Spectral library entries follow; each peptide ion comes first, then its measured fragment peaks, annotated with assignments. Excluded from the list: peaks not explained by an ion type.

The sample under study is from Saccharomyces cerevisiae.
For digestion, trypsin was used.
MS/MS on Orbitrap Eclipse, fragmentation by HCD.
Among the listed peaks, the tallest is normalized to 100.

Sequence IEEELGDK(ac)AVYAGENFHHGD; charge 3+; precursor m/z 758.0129
215.140	72	a2
243.135	57	b2
282.146	11	int(ELG-18)
286.141	19	int(LGD)
300.157	31	int(ELG)
328.126	20	y3
341.220	13	int(K(ac)AV)
343.163	26	int(GDK(ac))
372.178	18	b3
388.136	17	int(EEE)
414.200	27	int(GDK(ac)A)
456.246	13	int(LGDK(ac))
456.685	9	y8^2
465.187	21	y4
492.204	11	y9^2
501.222	12	b4
573.737	13	y10^2
614.306	12	b5
726.295	15	y6
786.359	12	b7
829.868	13	y15^2
855.338	13	y7
912.363	77	y8
983.400	66	y9
1027.495	15	b9
1128.461	10	y10-18
1146.464	100	y10
1245.537	39	y11
1316.572	28	y12
Estimated confidence: very strong, 99%

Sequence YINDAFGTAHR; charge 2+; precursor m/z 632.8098
120.081	19	immonium F
136.076	96	immonium Y
175.119	42	y1
249.160	100	a2
277.155	22	b2
295.153	5	y2-17
301.115	14	int(NDA)
312.179	8	y2
343.160	5	int(IND)
383.217	9	y3
448.183	4	int(NDAF)
484.263	6	y4
494.735	5	y9^2
495.238	6	y9^2 M+1
506.225	7	b4
523.275	4	y5-18
541.285	45	y5
559.254	4	b5-18
577.263	4	b5
688.353	57	y6
759.391	40	y7
874.417	24	y8
971.438	14	y9-17
988.460	100	y9
1101.549	5	y10
Estimated confidence: very strong, 99%

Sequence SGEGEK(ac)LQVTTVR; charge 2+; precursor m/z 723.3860
126.091	29	immonium K(ac)-17
143.118	12	immonium K(ac)
145.061	11	b2
175.119	22	y1
187.072	12	int(GE)
244.093	5	int(GEG)
256.093	4	b3-18
256.202	7	int(K(ac)L-28)
274.104	13	b3
274.188	7	y2
282.146	5	int(EK(ac)-18)
284.197	5	int(K(ac)L)
300.156	6	int(EK(ac))
313.115	3	b4-18
331.125	7	b4
339.167	5	int(GEK(ac)-18)
357.177	26	int(GEK(ac))
375.236	22	y3
412.255	3	int(K(ac)LQ)
432.173	3	a5
442.158	7	b5-18
460.168	7	b5
476.283	58	y4
493.805	5	y8^2
575.352	45	y5
612.263	11	b6-18
630.276	11	b6
685.403	5	y6-18
686.388	8	y6-17
703.411	100	y6
714.382	5	prec-18^2
725.347	8	b7-18
743.357	8	b7
799.468	5	y7-17
816.494	94	y7
871.414	6	b8
986.600	63	y8
1115.644	13	y9
1172.664	39	y10
Estimated confidence: very strong, 99%

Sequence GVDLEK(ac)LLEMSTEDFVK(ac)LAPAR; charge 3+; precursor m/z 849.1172
175.119	17	y1
243.135	7	int(LE)
256.202	6	int(K(ac)L-28)
270.182	5	int(VK(ac))
272.125	15	b3
282.146	4	int(EK(ac)-18)
284.198	8	int(K(ac)L)
300.156	6	int(EK(ac))
326.183	7	y3-17
343.210	100	y3
346.126	7	int(TED)
349.222	5	y6^2
356.219	5	int(LLE)
383.266	3	int(VK(ac)L)
385.209	5	b4
395.229	4	int(LEK(ac)-18)
413.240	8	int(LEK(ac))
414.247	87	y4
433.158	6	int(STED)
511.279	3	b9-18^2
514.252	8	b5
526.325	5	int(LEK(ac)L)
527.331	68	y5
528.268	11	int(DLEK(ac))
666.345	6	b6-18
684.358	15	b6
697.437	78	y6
769.449	5	a7
796.506	38	y7
797.441	20	b7
910.526	14	b8
943.572	20	y8
1039.569	19	b9
1058.601	29	y9
1170.610	13	b10
1187.649	22	y10
1257.648	4	b11
1288.692	10	y11
1375.723	11	y12
1506.773	7	y13
1602.766	5	b14
1635.808	4	y14
Estimated confidence: strong, 90%

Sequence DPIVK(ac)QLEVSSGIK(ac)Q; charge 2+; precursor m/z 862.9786
143.118	6	immonium K(ac)
147.077	14	y1
213.087	6	b2
299.172	17	y2-18
300.156	13	y2-17
317.182	100	y2
326.172	19	b3
341.218	10	int(GIK(ac))
371.193	6	int(QLE)
398.240	7	int(VK(ac)Q)
412.256	8	y3-18
413.239	6	y3-17
425.241	15	b4
428.251	4	int(SGIK(ac))
470.260	5	y4-17
480.321	5	int(PIVK(ac))
511.324	6	int(IVK(ac)Q)
541.299	8	int(K(ac)QLE)
574.319	7	y5
595.346	25	b5
661.351	7	y6
721.461	4	int(PIVK(ac)QL)
723.403	24	b6
836.487	29	b7
965.530	37	b8
1036.601	4	a9
1064.597	27	b9
1133.620	5	b10-18
1151.623	9	b10
1277.680	8	b12-18
1408.770	4	b13
Estimated confidence: strong, 90%